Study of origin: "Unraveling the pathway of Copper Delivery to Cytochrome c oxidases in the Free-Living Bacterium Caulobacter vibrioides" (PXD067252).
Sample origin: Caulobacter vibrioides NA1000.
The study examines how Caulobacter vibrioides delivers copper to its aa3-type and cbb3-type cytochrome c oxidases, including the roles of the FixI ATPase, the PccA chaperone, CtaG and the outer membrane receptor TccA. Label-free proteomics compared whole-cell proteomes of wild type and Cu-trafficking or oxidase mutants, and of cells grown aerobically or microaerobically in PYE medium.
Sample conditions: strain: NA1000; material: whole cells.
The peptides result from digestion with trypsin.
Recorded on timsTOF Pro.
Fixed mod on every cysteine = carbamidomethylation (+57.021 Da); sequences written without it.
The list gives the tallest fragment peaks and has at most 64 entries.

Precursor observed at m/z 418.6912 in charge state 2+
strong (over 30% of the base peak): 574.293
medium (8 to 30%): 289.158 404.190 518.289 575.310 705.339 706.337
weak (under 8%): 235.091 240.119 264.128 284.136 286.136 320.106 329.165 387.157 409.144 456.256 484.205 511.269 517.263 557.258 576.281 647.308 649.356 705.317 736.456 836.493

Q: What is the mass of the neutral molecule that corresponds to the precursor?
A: In daltons, 835.368, from (m/z − 1.00728) × 2.

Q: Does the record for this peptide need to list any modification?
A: No reportable modification.

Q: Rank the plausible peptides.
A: MMGLDGGR
Match probability: 0.99

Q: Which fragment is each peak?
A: 574.29 (y6) | 705.34 (y7) | 289.16 (y3) | 404.19 (y4) | 517.26 (y5) | 387.16 (y4-NH3) | 320.11 (b3) | 557.26 (y6-NH3) | 286.14 (int(GLD)) | 235.09 (a2)

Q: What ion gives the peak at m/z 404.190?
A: The m/z 404.190 peak is y4, meaning the last 4 residues (DGGR), charge 1+.

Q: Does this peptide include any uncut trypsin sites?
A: Missed sites: 0.

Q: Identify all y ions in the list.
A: y3, y4, y5, y6 and y7.

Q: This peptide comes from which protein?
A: Acyl-CoA dehydrogenase, short-chain specific (CCNA_01412, A0A0H3C6G8), residues 236 to 243.